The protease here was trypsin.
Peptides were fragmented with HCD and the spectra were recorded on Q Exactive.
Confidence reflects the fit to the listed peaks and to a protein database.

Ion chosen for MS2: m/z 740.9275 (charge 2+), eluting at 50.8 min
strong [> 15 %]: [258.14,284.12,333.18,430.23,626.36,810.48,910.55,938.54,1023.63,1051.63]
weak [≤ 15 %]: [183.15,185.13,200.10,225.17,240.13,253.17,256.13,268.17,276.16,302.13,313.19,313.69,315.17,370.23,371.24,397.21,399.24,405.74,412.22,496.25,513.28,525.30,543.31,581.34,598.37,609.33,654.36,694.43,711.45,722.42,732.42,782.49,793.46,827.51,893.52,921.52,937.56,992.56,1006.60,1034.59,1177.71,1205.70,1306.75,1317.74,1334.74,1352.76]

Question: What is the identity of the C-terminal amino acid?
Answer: Lysine, written K.

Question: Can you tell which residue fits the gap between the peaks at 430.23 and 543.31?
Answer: The match is leucine or isoleucine (L/I): gap 113.08, residue mass 113.08.

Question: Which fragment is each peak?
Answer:
mz,ion
276.16,y2 +EK
333.18,y3 +G
430.23,y4 +P
543.31,y5 +L
399.24,b3 +RLE
513.28,b4 +N
626.36,b5 +L
370.23,b6^2+ +I
810.48,b7 +A
405.74,b7^2+
938.54,b8 +Q
1051.63,b9 +L
1205.70,b11 +PG
1334.74,b12 +E
258.14,y2-18
315.17,y3-18
412.22,y4-18
525.30,y5-18
1306.75,y12-18
253.17,b2-17
496.25,b4-17
609.33,b5-17
722.42,b6-17
793.46,b7-17
921.52,b8-17
1034.59,b9-17
371.24,a3
598.37,a5
782.49,a7
910.55,a8
1023.63,a9
1177.71,a11
732.42,precursor-17^2+
185.13,IA internal
200.10,AQ internal
268.17,LPG internal
284.12,PGE internal
313.19,IAQ internal
397.21,LPGE internal

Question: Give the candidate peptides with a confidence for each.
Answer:
1) RLENLIAQLPGEK: confident, 99%

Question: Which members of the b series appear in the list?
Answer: b3, b4, b5, b6, b7, b8, b9, b11 and b12.

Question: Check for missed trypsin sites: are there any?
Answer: Missed after R1; count 1.